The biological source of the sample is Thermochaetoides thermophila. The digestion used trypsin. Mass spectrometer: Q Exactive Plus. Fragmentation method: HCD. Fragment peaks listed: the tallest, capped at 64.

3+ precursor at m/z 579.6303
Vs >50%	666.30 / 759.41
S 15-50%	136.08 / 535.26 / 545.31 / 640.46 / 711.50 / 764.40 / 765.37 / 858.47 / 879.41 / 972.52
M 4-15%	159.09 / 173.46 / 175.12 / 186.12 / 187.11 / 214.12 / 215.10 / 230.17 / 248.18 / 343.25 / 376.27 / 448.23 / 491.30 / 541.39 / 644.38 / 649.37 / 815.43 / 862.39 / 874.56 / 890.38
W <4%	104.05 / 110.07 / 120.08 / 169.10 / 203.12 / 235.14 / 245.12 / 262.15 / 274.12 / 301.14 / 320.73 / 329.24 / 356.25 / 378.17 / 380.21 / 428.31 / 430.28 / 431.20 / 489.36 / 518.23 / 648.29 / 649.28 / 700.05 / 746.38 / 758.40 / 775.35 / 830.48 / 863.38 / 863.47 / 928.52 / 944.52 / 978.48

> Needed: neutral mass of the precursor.
Subtract 1.00728 from the m/z and multiply the result by 3: 1735.869 Da.

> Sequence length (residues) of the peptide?
Its length is 13 residues.

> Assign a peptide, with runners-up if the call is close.
(tmt)-ISDVDVNVMSWSR
Estimated probability: 99%

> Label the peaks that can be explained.
immonium M: 104.05
immonium W: 159.09
y1: 175.12
int VN-28: 186.12
int DV-28: 187.11
int VN: 214.12
int DV: 215.10
tag ion: 230.17
y2-17: 245.12
y2: 262.15
int SW: 274.12
b1: 343.25
b2: 430.28
y3-17: 431.20
y3: 448.23
y4-17: 518.23
y4: 535.26
b3: 545.31
b4: 644.38
y5-18: 648.29
y5-17: 649.28
y5: 666.30
b5: 759.41
y6: 765.37
a6: 830.48
b6: 858.47
y7-17: 862.39
y7: 879.41
a7: 944.52
b7: 972.52
y8: 978.48

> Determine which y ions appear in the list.
y1, y2, y3, y4, y5, y6, y7 and y8.

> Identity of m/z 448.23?
m/z 448.23 is labelled y3, which refers to the last 3 residues (WSR), charge 1+.

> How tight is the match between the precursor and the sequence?
The expected m/z is 579.6328, making the error -4.3 ppm.